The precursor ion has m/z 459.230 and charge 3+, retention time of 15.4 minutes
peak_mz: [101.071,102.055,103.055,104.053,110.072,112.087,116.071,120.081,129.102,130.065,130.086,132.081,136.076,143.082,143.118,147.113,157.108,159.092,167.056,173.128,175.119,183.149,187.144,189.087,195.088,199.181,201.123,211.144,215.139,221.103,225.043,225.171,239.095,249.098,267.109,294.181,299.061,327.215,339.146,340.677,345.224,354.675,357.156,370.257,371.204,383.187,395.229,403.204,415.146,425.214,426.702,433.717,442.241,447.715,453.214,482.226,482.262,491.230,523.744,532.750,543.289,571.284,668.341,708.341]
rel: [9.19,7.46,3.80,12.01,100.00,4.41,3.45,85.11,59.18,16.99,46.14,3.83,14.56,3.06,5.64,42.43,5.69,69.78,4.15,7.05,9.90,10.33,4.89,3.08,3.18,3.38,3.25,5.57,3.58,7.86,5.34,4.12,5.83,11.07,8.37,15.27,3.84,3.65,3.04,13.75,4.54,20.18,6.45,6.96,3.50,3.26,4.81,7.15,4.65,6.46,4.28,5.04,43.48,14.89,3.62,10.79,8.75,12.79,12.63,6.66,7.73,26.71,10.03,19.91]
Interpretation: RLGDEHWSTFK (confident, 99%)
Modified residues: none
Monoisotopic mass: 1374.6680 Da
Bonds covered: 8 of 10
Protein match: Pyrimidine/purine nucleoside phosphorylase (ppnP, A0A289GIA0)
Identified fragments:
immonium E 102.055
immonium H 110.072
immonium R-17 112.087
immonium F 120.081
y1-18 129.102
y1-17 130.086
y1 147.113
immonium W 159.092
int(ST) 189.087
int(EH-18) 249.098
int(EH) 267.109
y2 294.181
b3 327.215
b6^2+ 354.675
y3 395.229
y6^2+ 403.204
b4-17 425.214
b4 442.241
b7^2+ 447.715
b8-18^2+ 482.226
y4 482.262
b8^2+ 491.230
b9-18^2+ 532.750
a5 543.289
b5 571.284
y5 668.341
b6 708.341

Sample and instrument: Sample source (organism): Vibrio anguillarum. The peptides result from digestion with trypsin. MS instrument: Q Exactive | fragmentation: HCD.